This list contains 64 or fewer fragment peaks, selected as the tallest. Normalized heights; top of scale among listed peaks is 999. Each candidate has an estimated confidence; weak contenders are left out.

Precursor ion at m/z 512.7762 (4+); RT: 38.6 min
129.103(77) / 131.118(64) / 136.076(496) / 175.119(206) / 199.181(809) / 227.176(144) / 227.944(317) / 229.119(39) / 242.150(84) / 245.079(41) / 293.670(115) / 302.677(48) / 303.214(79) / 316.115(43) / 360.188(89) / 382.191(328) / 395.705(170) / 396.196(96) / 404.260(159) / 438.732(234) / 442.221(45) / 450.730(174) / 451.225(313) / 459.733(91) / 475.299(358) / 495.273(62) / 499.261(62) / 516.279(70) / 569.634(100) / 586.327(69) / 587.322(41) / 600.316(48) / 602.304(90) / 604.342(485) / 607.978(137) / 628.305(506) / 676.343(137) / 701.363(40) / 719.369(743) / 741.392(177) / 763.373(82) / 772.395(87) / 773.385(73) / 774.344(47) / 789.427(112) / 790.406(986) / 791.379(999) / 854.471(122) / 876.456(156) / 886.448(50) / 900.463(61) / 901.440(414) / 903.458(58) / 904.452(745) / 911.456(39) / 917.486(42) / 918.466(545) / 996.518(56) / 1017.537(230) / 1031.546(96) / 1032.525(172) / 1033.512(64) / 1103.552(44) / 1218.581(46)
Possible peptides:
- LIDLRNEYLQADEATKR (0.99)
Formula: C88H146N26O30 | Theoretical neutral mass: 2047.0698 Da | Share of listed intensity explained: 61% | Bonds covered: 12 of 16 | Protein match: E3 ubiquitin-protein ligase RNF14 (Rnf14, Q9JI90) | Residues: 358-374 | Observed mass: 2047.076 Da
Fragment matches: 175.119 y1; 303.214 y2; 404.260 y3; 475.299 y4; 604.342 y5; 302.677 y5++; 719.369 y6; 360.188 y6++; 790.406 y7; 395.705 y7++; 918.466 y8; 459.733 y8++; 1031.546 y9; 516.279 y9++; 569.634 y14+++; 911.456 y15++; 607.978 y15+++; 227.176 b2; 854.471 b7; 1017.537 b8; 586.327 y5-H2O; 293.670 y5-H2O++; 701.363 y6-H2O; 772.395 y7-H2O; 773.385 y7-NH3; 900.463 y8-H2O; 901.440 y8-NH3; 450.730 y8-H2O++; 451.225 y8-NH3++; 199.181 a2; 229.119 internal-ID; 242.150 internal-LQ; 245.079 internal-DE; 316.115 internal-ADE; 499.261 internal-DLRN; 136.076 imm Y

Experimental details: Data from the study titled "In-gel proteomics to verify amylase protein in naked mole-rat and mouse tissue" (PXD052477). The study covers Mus musculus and Heterocephalus glaber. Experimental condition: extract: in-gel tryptic digest. Digestion: trypsin. Acquired on Orbitrap Exploris 480 with HCD.